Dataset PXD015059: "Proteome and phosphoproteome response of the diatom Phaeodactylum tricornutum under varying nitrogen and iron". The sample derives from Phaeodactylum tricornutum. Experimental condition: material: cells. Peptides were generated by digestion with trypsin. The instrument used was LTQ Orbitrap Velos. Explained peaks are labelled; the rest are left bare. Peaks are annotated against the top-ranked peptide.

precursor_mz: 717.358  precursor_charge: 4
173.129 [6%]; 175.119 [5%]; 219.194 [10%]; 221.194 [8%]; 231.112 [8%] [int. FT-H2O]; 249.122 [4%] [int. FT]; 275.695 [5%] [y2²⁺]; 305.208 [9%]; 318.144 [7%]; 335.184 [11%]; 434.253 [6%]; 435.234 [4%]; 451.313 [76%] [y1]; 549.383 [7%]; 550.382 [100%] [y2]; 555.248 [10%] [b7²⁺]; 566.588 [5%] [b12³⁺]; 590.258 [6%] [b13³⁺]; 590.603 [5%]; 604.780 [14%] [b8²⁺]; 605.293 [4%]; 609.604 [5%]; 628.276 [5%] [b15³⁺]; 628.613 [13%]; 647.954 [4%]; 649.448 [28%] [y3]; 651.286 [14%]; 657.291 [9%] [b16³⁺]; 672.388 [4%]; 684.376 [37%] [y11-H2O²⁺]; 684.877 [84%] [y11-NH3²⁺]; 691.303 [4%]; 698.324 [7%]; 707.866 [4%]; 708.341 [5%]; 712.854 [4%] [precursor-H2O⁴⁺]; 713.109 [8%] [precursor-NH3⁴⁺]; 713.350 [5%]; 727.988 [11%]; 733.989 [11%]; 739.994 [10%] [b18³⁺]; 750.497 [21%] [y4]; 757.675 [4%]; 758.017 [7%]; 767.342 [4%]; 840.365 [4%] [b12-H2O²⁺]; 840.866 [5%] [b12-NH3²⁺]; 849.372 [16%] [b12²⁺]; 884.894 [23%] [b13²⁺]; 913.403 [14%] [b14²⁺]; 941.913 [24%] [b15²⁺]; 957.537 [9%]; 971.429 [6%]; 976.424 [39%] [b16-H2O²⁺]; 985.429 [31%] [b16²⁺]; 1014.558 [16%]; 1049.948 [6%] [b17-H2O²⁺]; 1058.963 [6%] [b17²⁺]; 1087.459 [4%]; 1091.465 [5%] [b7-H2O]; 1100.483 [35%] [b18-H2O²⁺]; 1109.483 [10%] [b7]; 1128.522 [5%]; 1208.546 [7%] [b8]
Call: [iTRAQ8plex]-HNDDDAHVWSSEAGGSFTVVK[iTRAQ8plex]
Estimated probability: 99%
Also possible: n/a
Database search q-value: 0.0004 | Taxon: Phaeodactylum tricornutum | Neutral mass: 2865.403 Da | Residues the ladder does not order: H1-H7, W9-E12